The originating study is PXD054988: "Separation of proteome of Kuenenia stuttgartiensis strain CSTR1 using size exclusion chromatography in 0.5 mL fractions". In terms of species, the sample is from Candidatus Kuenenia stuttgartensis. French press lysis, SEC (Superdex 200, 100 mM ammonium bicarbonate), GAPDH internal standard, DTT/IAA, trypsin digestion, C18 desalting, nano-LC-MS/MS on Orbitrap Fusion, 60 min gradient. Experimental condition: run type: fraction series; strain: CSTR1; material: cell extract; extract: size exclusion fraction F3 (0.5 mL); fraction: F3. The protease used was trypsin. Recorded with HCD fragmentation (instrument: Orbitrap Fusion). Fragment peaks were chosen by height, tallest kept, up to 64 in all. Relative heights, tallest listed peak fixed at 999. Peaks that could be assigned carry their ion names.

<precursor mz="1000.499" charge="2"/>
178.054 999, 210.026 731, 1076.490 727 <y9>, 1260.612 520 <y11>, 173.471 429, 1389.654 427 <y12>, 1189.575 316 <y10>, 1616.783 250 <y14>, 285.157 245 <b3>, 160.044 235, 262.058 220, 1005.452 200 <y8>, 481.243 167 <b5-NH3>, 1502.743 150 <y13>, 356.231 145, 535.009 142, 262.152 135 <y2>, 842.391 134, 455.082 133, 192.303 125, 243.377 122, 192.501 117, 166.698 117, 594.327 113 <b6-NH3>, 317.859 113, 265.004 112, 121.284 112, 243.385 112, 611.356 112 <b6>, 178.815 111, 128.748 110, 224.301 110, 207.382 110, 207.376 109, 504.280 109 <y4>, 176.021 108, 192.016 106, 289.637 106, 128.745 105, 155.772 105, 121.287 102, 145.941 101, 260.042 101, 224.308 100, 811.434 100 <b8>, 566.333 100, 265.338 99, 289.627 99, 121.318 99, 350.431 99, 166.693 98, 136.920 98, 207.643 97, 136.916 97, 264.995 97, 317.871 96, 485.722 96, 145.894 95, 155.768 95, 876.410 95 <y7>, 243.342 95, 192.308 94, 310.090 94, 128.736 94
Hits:
  LGNVNLEAIAEQEDLESR - very strong, 99%
Modifications: none | Elemental formula: C83H138N24O33 | Theoretical neutral mass: 1998.9858 Da | Explained intensity: 33% | Backbone bonds with an ion: 11 of 17 | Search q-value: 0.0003 | Source protein: Chromosome partition protein Smc (smc, Q1PZG8) | Protein positions: 1004-1021 | Protein's organism: Kuenenia stuttgartiensis | Order not fixed by the main ion series: L1-N3, Q12-D14, L15-E16, S17-R18